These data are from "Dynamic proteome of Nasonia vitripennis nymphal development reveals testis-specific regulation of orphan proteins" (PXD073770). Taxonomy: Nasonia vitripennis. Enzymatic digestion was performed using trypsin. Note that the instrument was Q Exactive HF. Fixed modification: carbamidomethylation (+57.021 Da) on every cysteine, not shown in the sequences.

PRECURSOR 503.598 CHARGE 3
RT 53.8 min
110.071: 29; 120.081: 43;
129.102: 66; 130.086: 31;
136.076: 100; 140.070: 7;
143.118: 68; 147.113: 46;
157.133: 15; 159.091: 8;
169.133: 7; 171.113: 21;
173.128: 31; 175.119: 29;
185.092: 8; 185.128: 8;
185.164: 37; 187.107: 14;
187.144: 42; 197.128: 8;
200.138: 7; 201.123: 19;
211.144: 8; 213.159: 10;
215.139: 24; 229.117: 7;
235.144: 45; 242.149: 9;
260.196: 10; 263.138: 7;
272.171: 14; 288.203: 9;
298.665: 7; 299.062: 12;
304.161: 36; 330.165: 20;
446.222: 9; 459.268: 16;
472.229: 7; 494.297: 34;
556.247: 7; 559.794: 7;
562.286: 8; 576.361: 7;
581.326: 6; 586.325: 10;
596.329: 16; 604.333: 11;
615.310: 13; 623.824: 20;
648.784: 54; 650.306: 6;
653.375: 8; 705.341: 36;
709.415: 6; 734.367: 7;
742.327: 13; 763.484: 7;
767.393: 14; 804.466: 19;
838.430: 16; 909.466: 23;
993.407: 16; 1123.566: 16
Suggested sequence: VYQDIRPEDFVK
Confidence: 0.90
PTMs: none; Formula: C69H105N17O21; Bond coverage: 5 of 11; Protein: Peptidase C45 hydrolase domain-containing protein (100114612, A0A7M7G1W9); Protein's organism: Nasonia vitripennis; Measured neutral mass: 1507.772 Da
Ions assigned: imm(F) = 120.08, y1-H2O = 129.10, y1-NH3 = 130.09, imm(Y) = 136.08, y1 = 147.11, y3^2+ = 197.13, a2 = 235.14, b2 = 263.14, y9^2+ = 559.79, y10-NH3^2+ = 615.31, y10^2+ = 623.82, y6 = 734.37